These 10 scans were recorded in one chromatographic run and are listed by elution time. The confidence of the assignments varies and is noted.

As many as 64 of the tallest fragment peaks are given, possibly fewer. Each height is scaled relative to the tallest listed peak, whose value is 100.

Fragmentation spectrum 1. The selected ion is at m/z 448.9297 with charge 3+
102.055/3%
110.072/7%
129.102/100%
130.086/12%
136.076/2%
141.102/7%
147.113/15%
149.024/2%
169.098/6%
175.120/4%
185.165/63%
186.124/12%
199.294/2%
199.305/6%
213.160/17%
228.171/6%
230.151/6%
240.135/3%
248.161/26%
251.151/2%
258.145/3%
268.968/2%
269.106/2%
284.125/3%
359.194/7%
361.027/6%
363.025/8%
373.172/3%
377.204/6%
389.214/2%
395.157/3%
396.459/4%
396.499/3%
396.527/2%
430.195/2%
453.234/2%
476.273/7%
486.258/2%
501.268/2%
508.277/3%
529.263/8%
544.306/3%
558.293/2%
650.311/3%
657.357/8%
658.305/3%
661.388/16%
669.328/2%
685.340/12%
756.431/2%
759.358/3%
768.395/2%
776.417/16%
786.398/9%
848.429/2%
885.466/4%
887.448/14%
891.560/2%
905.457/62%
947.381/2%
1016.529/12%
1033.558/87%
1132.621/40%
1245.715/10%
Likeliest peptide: VLVKEDK[+57.0215]VETK, probability 0.75; else something unlisted, probability 0.25
Annotated peaks:
102.055 E immonium
129.102 y1-H2O
130.086 y1-NH3
147.113 y1
185.165 a2
213.160 b2
228.171 int(VK)
230.151 y2-H2O
240.135 int(KE-H2O)
248.161 y2
258.145 int(KE)
359.194 y3-H2O
373.172 int(KED)
377.204 y3
430.195 int(EDK[+57.0215])
453.234 y7++
476.273 y4
508.277 y8-H2O++
529.263 int(EDK[+57.0215]V)
558.293 int(KEDK[+57.0215])
661.388 y5
776.417 y6
887.448 y7-H2O
905.457 y7
1016.529 y8-NH3
1033.558 y8
1132.621 y9
1245.715 y10

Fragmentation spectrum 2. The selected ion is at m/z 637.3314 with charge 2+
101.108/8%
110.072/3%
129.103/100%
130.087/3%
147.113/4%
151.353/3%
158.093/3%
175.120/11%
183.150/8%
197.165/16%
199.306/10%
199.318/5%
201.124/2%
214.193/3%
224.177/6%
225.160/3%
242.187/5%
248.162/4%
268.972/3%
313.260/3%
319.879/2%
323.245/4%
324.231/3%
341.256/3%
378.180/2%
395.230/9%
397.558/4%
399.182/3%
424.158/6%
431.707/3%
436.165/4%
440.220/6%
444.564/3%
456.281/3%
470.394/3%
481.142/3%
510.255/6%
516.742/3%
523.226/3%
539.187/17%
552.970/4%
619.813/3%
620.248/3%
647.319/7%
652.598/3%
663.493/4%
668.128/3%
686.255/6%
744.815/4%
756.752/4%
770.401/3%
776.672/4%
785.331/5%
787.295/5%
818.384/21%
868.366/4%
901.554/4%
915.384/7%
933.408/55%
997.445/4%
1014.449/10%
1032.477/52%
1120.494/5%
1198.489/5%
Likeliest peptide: KIVN[+0.9840]GNHDFTK, probability 0.99
Molecular formula: C56H88N16O18
Intensity explained: 63%
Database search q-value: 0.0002
Annotated peaks:
101.108 a1
110.072 H immonium
129.103 y1-H2O
130.087 y1-NH3
147.113 y1
214.193 a2
224.177 b2-H2O
225.160 b2-NH3
242.187 b2
248.162 y2
313.260 a3
323.245 b3-H2O
324.231 b3-NH3
341.256 b3
395.230 y3
424.158 int(N[+0.9840]GNH)
431.707 b8-NH3++
440.220 b8++
456.281 b4
510.255 y4
516.742 y9++
647.319 y5
818.384 y7
933.408 y8
1032.477 y9

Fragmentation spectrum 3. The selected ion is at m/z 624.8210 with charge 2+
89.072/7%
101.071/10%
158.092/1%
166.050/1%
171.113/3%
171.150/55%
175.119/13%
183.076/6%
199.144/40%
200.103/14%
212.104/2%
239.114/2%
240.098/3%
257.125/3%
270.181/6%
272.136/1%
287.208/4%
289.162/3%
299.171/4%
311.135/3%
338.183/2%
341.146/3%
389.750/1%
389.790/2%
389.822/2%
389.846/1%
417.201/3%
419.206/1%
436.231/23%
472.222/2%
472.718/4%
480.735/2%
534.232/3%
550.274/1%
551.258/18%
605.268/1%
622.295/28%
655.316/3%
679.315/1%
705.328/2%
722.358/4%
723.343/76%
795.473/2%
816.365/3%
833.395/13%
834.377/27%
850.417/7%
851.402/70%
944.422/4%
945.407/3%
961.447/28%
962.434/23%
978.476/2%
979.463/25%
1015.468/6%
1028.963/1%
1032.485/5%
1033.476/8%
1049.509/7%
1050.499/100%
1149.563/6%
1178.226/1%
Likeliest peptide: VVAQQTAN[+0.9840]FNR, probability 0.99
Molecular formula: C53H85N17O18
Intensity explained: 87%
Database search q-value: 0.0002
Annotated peaks:
101.071 Q immonium
158.092 y1-NH3
171.113 int(VA)
171.150 a2
175.119 y1
199.144 b2
200.103 int(AQ)
257.125 int(QQ)
270.181 b3
272.136 y2-NH3
289.162 y2
299.171 int(VAQ)
417.201 y7-H2O++
419.206 y3-NH3
436.231 y3
534.232 y4-NH3
551.258 y4
605.268 y5-NH3
622.295 y5
705.328 y6-H2O
723.343 y6
833.395 y7-H2O
834.377 y7-NH3
851.402 y7
961.447 y8-H2O
962.434 y8-NH3
979.463 y8
1032.485 y9-H2O
1033.476 y9-NH3
1050.499 y9
1149.563 y10

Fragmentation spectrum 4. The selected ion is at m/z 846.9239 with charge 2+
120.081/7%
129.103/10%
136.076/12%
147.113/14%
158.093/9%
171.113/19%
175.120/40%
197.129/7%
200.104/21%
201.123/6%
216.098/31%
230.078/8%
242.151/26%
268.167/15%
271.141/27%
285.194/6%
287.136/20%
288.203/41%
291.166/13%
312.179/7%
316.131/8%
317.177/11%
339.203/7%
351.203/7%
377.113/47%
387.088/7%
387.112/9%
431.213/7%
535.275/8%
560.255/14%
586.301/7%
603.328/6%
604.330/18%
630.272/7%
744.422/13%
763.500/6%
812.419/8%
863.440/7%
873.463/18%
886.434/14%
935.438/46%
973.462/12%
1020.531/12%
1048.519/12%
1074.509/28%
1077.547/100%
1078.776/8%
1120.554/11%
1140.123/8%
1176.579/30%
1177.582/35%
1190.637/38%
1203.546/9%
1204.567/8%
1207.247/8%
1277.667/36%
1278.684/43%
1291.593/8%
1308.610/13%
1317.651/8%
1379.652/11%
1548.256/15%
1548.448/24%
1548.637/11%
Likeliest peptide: TNAQ[+0.9840]SLGFETAFLHR, probability 0.65; else TNAQSLGFETAFLHR selected as M+1, probability 0.25
A deamidated peptide is hard to tell from a heavier isotope of the unmodified one.
Annotated peaks (first sequence):
120.081 F immonium
158.093 y1-NH3
175.120 y1
216.098 b2
287.136 b3
312.179 y2
744.422 y6
873.463 y7
1020.531 y8
1077.547 y9
1190.637 y10
1277.667 y11

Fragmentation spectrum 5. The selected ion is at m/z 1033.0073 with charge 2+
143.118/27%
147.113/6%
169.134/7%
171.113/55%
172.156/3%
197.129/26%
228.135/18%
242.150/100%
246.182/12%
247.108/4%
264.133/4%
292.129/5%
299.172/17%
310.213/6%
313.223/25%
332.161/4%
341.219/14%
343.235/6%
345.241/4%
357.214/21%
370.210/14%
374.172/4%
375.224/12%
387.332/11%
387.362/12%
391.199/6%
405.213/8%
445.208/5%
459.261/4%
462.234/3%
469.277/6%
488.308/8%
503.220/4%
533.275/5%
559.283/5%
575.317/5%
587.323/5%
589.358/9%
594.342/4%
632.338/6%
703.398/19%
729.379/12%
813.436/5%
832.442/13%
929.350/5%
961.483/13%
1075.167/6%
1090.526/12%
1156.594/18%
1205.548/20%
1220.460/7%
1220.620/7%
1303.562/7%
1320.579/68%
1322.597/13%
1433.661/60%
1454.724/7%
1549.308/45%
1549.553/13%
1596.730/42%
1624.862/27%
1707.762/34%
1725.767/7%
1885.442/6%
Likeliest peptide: VAAVQYLDDEEENTIEVK, probability 0.99
Molecular formula: C89H141N21O35
Intensity explained: 69%
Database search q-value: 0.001
Annotated peaks:
143.118 a2
147.113 y1
171.113 b2
228.135 int(VQ)
242.150 b3
246.182 y2
264.133 int(QY-CO)
292.129 int(QY)
299.172 int(AVQ)
313.223 a4
341.219 b4
357.214 y3-H2O
370.210 int(AAVQ)
375.224 y3
391.199 int(VQY)
405.213 int(QYL)
462.234 int(AVQY)
469.277 b5
488.308 y4
589.358 y5
632.338 b6
703.398 y6
832.442 y7
961.483 y8
1090.526 y9
1205.548 y10
1303.562 y11-NH3
1320.579 y11
1433.661 y12
1596.730 y13
1707.762 y14-NH3

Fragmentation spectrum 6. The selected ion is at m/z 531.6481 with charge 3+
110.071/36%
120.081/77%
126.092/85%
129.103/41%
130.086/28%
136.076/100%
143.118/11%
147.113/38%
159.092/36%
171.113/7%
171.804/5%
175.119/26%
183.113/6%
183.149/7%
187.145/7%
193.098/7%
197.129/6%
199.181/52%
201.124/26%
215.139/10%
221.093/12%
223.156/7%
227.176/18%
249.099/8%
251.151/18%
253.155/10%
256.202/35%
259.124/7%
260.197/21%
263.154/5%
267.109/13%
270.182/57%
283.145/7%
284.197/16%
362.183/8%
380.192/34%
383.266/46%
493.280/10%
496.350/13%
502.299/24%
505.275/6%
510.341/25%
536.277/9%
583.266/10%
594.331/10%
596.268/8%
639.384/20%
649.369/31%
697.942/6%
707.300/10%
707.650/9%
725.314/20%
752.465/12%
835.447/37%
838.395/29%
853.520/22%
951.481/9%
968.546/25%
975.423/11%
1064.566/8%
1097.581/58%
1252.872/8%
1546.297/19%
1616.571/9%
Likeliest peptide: VK[+42.0106]LIEDTLEHILK, probability 0.60; else [+42.0106]-VKLIEDTLEHILK, probability 0.30
The peaks do not settle the modification site.
Annotated peaks (first sequence):
110.071 H immonium
126.092 K(ac)-NH3 immonium
129.103 y1-H2O
130.086 y1-NH3
143.118 K(ac) immonium
147.113 y1
187.145 y3++
253.155 b2-NH3
260.197 y2
270.182 b2
362.183 int(LEH-H2O)
380.192 int(LEH)
383.266 b3
493.280 int(LEHI)
496.350 b4
510.341 y4
639.384 y5
752.465 y6
853.520 y7
968.546 y8
1097.581 y9

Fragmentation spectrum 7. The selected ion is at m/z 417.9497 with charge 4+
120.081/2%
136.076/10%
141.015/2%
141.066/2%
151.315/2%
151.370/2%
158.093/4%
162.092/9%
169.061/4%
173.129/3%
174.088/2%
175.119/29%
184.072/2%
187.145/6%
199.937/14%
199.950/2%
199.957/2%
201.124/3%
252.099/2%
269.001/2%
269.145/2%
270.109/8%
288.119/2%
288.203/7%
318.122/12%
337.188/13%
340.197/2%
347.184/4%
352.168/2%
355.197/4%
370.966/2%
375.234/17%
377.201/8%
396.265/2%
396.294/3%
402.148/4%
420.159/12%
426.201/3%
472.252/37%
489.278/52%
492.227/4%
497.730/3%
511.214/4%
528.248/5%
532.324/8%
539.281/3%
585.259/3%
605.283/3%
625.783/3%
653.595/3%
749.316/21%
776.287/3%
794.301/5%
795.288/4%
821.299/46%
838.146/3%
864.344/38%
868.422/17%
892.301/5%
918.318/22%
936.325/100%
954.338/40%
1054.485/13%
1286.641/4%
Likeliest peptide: EGTIVDADDLINSLR with a calcium ion in place of two protons (+37.947 Da); the site is not settled, probability 0.90
Annotated peaks:
158.093 y1-NH3
169.061 b2-H2O
173.129 int(SL-CO)
175.119 y1
201.124 int(SL)
270.109 b3-H2O
288.119 b3
288.203 y2
375.234 y3
426.201 y7-NH3++
472.252 y4-NH3
489.278 y4
492.227 y8++
585.259 y10++
625.783 y11-H2O++
868.422 y7
936.325 b9-H2O
954.338 b9
1054.485 y9

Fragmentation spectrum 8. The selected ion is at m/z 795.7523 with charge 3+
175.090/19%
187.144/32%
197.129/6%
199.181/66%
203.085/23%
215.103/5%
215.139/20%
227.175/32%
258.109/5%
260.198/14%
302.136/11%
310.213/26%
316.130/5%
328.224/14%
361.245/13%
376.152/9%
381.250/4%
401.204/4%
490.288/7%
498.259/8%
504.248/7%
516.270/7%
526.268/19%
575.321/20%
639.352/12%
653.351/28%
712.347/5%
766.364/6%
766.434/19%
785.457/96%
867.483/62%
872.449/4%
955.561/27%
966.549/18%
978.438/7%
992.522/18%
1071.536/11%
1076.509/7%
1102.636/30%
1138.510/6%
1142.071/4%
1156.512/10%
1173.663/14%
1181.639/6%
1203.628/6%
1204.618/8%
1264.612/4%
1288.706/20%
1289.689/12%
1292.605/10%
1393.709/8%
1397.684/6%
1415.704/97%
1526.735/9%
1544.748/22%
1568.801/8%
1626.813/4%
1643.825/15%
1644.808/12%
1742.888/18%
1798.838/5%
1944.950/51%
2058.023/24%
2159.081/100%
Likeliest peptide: ILTLSDVVEPDNTVTLYETIK with a sodium ion in place of a proton (+21.982 Da); the site is not settled, probability 0.90
Annotated peaks:
187.144 int(LT-CO)
197.129 int(LT-H2O)
199.181 a2
215.103 int(DV)
215.139 int(LT)
227.175 b2
260.198 y2
302.136 int(SDV)
310.213 b3-H2O
328.224 b3
361.245 y3
401.204 int(SDVV)
490.288 y4
653.351 y5
766.434 y6
867.483 y7
966.549 y8
992.522 b9
1071.536 y19-NH3++
1181.639 y10
1204.618 b11
1393.709 y12
1526.735 y13-H2O
1544.748 y13
1643.825 y14
1742.888 y15
1944.950 y17
2058.023 y18
2159.081 y19

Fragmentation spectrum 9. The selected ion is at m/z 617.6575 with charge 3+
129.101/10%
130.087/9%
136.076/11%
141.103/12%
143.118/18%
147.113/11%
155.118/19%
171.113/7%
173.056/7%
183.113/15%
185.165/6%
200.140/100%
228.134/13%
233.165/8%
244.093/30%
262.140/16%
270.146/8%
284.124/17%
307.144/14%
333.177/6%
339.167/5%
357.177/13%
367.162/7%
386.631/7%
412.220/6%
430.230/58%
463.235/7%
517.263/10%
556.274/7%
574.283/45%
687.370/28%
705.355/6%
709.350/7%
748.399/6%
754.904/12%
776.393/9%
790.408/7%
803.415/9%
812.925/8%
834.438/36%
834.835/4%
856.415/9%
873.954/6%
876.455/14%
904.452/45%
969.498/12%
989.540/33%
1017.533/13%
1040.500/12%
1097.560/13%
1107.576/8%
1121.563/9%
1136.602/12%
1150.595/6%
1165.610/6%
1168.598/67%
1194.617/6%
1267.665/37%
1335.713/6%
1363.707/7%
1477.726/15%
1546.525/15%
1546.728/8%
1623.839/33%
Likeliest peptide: unassigned

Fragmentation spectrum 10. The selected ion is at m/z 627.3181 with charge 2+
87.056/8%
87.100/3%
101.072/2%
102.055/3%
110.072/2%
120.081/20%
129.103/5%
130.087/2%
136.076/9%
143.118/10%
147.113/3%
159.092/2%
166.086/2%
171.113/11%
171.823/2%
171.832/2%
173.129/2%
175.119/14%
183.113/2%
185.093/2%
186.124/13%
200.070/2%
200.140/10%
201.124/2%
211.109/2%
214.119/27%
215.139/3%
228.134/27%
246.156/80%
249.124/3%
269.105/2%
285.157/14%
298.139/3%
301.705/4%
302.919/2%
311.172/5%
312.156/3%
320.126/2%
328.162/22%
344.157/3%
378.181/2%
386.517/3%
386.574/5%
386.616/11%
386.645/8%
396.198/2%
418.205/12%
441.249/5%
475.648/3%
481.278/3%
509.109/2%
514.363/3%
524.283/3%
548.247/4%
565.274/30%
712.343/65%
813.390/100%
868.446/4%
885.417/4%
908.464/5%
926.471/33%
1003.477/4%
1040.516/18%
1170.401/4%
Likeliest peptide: [+43.0058]-GLNLTFFGDAR, probability 0.85; else something unlisted, probability 0.15
Molecular formula: C56H84N16O17
Intensity explained: 76%
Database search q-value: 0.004
Annotated peaks:
87.056 N immonium
120.081 F immonium
175.119 y1
186.124 a2
200.140 int(LN-CO)
214.119 b2
215.139 int(LT)
228.134 int(LN)
246.156 y2
249.124 int(TF)
320.126 int(FGD)
328.162 b3
344.157 y3-NH3
418.205 y4
441.249 b4
524.283 b5-H2O
548.247 y5-NH3
565.274 y5
712.343 y6
813.390 y7
908.464 y8-H2O
926.471 y8
1040.516 y9

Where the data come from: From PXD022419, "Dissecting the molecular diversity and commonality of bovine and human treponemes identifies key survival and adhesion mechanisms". Sample details: organism: Treponema phagedenis; material: cell pellet. The peptides come from proteins digested with trypsin. Data were collected on Q Exactive.